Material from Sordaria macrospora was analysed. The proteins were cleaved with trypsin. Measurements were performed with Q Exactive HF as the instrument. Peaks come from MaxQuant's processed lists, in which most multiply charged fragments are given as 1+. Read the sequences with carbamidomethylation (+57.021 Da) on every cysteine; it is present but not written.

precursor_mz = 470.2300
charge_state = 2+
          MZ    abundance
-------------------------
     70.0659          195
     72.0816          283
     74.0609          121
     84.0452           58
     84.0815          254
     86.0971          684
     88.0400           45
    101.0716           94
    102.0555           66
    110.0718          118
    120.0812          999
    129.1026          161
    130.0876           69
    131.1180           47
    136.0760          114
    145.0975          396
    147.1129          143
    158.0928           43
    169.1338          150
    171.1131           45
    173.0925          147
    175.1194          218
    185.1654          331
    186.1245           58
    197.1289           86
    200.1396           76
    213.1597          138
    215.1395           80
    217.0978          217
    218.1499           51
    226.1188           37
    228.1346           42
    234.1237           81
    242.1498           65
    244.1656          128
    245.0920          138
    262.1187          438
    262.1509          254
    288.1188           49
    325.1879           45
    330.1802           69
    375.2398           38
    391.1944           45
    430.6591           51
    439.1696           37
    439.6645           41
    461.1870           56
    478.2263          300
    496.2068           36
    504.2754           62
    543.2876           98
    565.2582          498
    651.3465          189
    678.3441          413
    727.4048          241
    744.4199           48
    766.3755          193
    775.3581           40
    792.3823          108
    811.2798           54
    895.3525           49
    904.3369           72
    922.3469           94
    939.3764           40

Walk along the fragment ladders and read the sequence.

Neutral precursor mass: 938.445 Da, from m/z 470.2300 at charge 2+.

y series, read from the C-terminus, starting from water plus a proton (19.018):
y1 175.1194: +156.1016 = R
y2 262.1509: +87.0315 = S
y3 391.1944: +129.0435 = E
y4 478.2263: +87.0319 = S
y5 565.2582: +87.0319 = S
y6 678.3441: +113.0859 = L/I
y7 792.3823: +114.0382 = N
Spacing between the final y ion and MH+: 147.07 = F

FNLSSESR, calculated mass 938.446 Da, is the peptide that was matched. These steps cannot tell L from I.

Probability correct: 99%
Fragment ions:
- imm. E-H2O, 84.0452
- imm. L/I, 86.0971
- imm. E, 102.0555
- imm. F, 120.0812
- y1-NH3, 158.0928
- y1, 175.1194
- int. NL-CO, 200.1396
- int. NL, 228.1346
- a2, 234.1237
- b2-NH3, 245.0920
- b2, 262.1187
- y2, 262.1509
- y3, 391.1944
- y4, 478.2263
- y5, 565.2582
- y6, 678.3441
- y7-NH3, 775.3581
- y7, 792.3823